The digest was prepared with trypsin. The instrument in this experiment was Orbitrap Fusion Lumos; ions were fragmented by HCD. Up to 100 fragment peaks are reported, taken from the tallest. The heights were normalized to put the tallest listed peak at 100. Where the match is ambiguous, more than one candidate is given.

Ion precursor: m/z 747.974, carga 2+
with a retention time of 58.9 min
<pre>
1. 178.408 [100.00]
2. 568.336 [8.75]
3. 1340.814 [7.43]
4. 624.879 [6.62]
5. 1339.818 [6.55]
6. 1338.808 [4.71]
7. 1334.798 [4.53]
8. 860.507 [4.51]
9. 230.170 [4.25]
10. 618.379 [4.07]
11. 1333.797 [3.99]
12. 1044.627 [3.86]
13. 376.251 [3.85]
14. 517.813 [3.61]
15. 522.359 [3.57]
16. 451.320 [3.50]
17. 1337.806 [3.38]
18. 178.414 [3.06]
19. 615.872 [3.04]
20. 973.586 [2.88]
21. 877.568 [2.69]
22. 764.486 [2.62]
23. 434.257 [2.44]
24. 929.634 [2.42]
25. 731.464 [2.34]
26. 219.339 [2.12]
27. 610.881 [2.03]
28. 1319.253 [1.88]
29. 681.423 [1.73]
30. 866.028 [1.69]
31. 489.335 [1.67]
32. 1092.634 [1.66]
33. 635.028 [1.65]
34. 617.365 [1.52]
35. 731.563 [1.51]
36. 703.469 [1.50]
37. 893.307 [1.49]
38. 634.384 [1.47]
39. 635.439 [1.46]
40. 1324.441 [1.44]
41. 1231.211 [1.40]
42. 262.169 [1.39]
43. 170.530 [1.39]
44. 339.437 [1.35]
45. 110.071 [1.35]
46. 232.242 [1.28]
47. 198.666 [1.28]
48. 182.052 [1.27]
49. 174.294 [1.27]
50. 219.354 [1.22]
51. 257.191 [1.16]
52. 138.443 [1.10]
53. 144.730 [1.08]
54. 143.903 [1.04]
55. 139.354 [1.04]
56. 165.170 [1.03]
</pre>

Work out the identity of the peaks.
m/z 451.320: y1+
m/z 522.359: y2+
m/z 635.439: y3+
m/z 764.486: y4+
m/z 877.568: y5+
m/z 376.251: b1+
m/z 489.335: b2+
m/z 618.379: b3+
m/z 731.464: b4+
m/z 860.507: b5+
m/z 973.586: b6+
m/z 1044.627: b7+
m/z 703.469: a4+

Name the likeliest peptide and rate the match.
[TMTpro]-AIEIELAK[TMTpro] (99%)